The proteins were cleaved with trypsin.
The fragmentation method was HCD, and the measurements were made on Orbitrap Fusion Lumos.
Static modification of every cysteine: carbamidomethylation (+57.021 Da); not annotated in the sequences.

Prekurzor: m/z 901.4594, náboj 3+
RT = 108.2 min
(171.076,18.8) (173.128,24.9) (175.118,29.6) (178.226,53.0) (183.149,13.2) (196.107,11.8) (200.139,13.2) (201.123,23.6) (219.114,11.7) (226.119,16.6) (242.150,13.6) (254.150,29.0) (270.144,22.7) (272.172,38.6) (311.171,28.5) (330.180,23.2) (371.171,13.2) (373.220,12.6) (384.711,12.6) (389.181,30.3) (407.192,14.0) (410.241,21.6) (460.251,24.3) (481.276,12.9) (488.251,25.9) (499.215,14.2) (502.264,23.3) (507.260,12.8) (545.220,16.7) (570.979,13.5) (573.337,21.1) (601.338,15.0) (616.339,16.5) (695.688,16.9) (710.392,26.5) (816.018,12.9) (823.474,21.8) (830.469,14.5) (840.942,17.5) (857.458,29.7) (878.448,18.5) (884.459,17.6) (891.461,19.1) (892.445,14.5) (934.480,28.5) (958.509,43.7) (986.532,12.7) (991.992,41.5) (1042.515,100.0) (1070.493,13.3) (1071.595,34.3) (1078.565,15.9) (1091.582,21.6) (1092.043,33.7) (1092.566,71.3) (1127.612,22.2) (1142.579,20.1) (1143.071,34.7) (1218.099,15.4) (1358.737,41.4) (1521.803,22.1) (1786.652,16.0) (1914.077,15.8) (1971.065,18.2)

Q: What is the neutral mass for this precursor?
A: That works out to 2701.356 Da: (m/z − 1.00728) × 3.

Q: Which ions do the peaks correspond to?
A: y1 at 175.118, y2 at 272.172, y3 at 373.220, y4 at 460.251, y5 at 573.337, y6 at 710.392, y7 at 857.458, y8 at 958.509, y9 at 1071.595, y12 at 1358.737, y13 at 1521.803, y17++ at 934.480, y18++ at 991.992, y19++ at 1042.515, y20++ at 1092.043, y21++ at 1142.579, b2 at 201.123, b3-H2O at 330.180, b5-H2O at 502.264, b6-H2O at 601.338, a2 at 173.128, int(FA) at 219.114, int(SFAT) at 407.192, y21++ M+1 at 1143.071

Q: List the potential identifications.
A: ISFATVTDSTSAYSSLLTFHLSTPR
Match confidence: 0.99